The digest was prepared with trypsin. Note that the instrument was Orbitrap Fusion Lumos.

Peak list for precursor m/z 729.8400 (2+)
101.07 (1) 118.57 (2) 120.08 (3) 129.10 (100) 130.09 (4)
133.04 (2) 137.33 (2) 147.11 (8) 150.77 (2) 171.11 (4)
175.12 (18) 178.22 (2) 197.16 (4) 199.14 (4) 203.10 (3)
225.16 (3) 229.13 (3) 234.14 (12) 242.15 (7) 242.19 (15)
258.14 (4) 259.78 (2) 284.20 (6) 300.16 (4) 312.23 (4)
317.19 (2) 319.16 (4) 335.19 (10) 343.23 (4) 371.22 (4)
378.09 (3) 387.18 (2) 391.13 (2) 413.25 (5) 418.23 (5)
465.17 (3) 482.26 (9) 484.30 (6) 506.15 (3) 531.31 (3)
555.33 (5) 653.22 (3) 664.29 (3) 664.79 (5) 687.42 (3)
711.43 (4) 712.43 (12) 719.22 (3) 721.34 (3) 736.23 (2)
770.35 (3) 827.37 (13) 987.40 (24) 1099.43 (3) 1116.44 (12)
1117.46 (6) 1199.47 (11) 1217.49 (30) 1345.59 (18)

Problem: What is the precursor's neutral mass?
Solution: It is 1457.665 Da, since (m/z − 1.00728) × 2 gives that value.

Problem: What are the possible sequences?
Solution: LKTEC(cam)GC(cam)QFTSK
How sure: 0.99

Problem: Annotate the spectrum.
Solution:
101.07	Q immonium
120.08	F immonium
129.10	y1-H2O
130.09	y1-NH3
133.04	C(cam) immonium
147.11	y1
225.16	b2-NH3
234.14	y2
242.19	b2
335.19	y3
343.23	b3
378.09	C(cam)GC(cam) internal
391.13	TEC(cam) internal
482.26	y4
664.29	y11-H2O++
664.79	y11-NH3++
770.35	y6
827.37	y7
987.40	y8
1099.43	y9-NH3
1116.44	y9
1199.47	y10-H2O
1217.49	y10
1345.59	y11

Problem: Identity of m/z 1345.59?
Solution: The ion y11 accounts for m/z 1345.59: the last 11 residues (KTECGCQFTSK), charge 1+.